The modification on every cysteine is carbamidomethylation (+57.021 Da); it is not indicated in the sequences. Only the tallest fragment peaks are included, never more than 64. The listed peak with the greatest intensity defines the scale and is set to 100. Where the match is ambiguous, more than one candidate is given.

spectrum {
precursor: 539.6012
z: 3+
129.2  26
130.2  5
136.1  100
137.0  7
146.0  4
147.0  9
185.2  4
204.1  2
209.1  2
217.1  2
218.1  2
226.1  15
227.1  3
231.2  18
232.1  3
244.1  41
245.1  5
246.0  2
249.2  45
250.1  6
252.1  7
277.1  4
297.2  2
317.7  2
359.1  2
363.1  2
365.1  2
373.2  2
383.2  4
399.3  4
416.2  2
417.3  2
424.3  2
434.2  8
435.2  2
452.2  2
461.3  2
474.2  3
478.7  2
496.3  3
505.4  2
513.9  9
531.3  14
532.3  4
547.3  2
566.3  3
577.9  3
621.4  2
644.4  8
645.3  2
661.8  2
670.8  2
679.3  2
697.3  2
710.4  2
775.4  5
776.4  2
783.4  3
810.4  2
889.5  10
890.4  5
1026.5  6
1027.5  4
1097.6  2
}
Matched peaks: y_1-H2O 129.2; y_1 147.0; b_2-H2O 226.1; b_2 244.1; b_3-NH3 383.2; b_9++ 513.9; y_6-NH3 644.4; y_6-NH3 isotope 645.3; y_7 775.4; y_7 isotope 776.4
Sequence: NEREEPSNAKVSEK 95%
Intensity explained: 26%
Backbone bonds with an ion: 4 of 13
Protein: SUN domain-containing ossification factor (Suco, Q710E6)
Organism: Rattus norvegicus
Measured neutral mass: 1615.782 Da
Stretches of unproven order: N1-E2, R3-S7, N8-A9, K10-E13

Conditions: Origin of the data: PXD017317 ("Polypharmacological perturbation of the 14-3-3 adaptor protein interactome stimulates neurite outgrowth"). The sample material stems from Rattus norvegicus. The sample: material: cortical neuron lysate; time: 7 days in vitro; extract: GST-14-3-3 epsilon pull-down. The proteins were cleaved with trypsin. The peptides were measured on Orbitrap Fusion. Fragments were measured at unit resolution, so match them within 0.5 m/z.